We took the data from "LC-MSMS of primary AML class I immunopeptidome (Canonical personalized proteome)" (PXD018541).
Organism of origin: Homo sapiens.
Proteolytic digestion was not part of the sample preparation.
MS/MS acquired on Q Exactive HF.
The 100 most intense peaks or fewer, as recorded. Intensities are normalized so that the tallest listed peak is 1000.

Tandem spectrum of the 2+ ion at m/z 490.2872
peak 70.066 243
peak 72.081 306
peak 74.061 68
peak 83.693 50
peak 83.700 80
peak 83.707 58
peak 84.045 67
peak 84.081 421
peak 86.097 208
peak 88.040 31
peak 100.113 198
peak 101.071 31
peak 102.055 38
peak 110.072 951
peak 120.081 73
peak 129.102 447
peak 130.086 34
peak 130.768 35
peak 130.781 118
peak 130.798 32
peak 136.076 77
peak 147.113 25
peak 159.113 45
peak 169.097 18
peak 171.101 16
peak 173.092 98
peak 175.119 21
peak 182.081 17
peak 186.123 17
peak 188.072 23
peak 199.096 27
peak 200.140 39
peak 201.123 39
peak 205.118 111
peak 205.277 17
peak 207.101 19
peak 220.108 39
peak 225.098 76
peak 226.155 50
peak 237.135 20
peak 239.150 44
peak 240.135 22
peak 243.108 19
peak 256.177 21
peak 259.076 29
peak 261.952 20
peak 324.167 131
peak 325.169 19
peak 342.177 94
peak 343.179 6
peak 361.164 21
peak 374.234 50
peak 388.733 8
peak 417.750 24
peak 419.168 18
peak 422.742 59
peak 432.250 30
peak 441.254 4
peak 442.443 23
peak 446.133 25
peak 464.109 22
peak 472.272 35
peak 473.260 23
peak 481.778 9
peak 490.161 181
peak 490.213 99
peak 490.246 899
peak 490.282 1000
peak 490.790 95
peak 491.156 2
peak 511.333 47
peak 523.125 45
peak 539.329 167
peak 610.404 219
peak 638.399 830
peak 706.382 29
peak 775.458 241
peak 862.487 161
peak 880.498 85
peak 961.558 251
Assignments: 205.118 y2, 342.177 y3, 880.498 y8, 256.177 b2, 539.329 b5, 638.399 b6, 775.458 b7, 862.487 b8, 324.167 y3-H2O, 706.382 y7-H2O, 239.150 b2-NH3, 422.742 b8-H2O++, 511.333 a5, 610.404 a6, 481.778 prec-NH3++, 225.098 int(HS), 237.135 int(VH), 70.066 immonium P, 72.081 immonium V, 110.072 immonium H, 325.169 y3-H2O iso1, 343.179 y3 iso1
Candidate: VRSPVVHSV
How sure: 99%
Modifications: none
Explained intensity: 41%
Bond coverage: 6 of 8
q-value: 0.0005
Measured neutral mass: 978.560 Da
Order not shown by the fragments: S3-V5